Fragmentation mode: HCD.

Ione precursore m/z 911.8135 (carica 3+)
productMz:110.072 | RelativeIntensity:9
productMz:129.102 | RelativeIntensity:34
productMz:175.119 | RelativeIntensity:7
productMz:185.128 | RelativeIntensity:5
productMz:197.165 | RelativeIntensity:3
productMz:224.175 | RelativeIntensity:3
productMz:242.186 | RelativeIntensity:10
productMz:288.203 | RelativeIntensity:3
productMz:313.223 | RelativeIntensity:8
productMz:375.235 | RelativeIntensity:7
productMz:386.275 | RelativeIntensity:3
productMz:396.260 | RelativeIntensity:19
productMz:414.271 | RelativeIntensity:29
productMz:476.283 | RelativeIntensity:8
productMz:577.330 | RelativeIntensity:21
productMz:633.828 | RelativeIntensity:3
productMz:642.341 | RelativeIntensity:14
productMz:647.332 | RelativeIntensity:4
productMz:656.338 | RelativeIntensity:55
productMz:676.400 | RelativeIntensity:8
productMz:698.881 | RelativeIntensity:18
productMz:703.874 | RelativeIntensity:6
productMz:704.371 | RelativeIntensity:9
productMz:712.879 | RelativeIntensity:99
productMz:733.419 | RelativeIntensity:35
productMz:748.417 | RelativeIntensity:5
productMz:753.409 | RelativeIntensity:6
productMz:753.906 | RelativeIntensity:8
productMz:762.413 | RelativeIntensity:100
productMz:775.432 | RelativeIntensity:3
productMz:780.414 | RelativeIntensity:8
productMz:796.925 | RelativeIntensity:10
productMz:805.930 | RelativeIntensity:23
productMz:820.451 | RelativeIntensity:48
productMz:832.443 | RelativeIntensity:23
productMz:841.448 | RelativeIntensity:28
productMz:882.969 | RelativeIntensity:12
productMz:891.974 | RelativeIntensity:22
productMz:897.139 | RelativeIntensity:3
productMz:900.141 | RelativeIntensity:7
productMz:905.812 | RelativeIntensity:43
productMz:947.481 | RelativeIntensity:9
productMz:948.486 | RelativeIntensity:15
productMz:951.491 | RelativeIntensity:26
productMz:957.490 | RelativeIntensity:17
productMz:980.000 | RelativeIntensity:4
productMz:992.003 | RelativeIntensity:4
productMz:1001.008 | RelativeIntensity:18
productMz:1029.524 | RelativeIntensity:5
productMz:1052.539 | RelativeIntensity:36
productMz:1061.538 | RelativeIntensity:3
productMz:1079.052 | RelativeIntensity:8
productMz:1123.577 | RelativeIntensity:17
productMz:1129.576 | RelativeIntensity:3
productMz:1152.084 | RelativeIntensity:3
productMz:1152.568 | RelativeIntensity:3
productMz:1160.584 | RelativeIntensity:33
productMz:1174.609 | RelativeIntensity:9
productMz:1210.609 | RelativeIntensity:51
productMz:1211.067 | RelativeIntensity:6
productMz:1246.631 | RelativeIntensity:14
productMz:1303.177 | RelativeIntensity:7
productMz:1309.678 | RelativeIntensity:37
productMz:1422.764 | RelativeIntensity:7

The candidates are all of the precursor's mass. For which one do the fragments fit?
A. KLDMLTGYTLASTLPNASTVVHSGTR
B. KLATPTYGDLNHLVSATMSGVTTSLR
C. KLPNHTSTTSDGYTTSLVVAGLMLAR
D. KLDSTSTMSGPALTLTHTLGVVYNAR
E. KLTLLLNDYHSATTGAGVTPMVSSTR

B, KLATPTYGDLNHLVSATMSGVTTSLR.

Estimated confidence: very strong
Fragment assignments: imm(H) 110.07, y(1) 175.12, int LA 185.13, b(2)-H2O 224.18, b(2) 242.19, y(2) 288.20, b(3) 313.22, y(3) 375.24, a(4) 386.28, b(4)-H2O 396.26, b(4) 414.27, y(4) 476.28, y(5) 577.33, b(12)-H2O 2+ 647.33, b(12) 2+ 656.34, y(6) 676.40, b(13)-H2O 2+ 703.87, b(13)-NH3 2+ 704.37, b(13) 2+ 712.88, y(7) 733.42, b(14)-H2O 2+ 753.41, b(14)-NH3 2+ 753.91, b(14) 2+ 762.41, b(7) 775.43, y(15) 2+ 780.41, b(15)-H2O 2+ 796.93, b(15) 2+ 805.93, y(8) 820.45, b(16) 2+ 841.45, b(17)-H2O 2+ 882.97, b(17) 2+ 891.97, precursor-H2O 3+ 905.81, b(9) 947.48, b(18)-H2O 2+ 948.49, y(9) 951.49, b(18) 2+ 957.49, y(19) 2+ 980.00, b(19)-H2O 2+ 992.00, b(19) 2+ 1001.01, b(20) 2+ 1029.52, y(10) 1052.54, y(20) 2+ 1061.54, b(21) 2+ 1079.05, y(11) 1123.58, b(22) 2+ 1129.58, y(22) 2+ 1160.58, b(11) 1174.61, y(12) 1210.61, y(24) 2+ 1246.63, y(25) 2+ 1303.18, y(13) 1309.68, y(14) 1422.76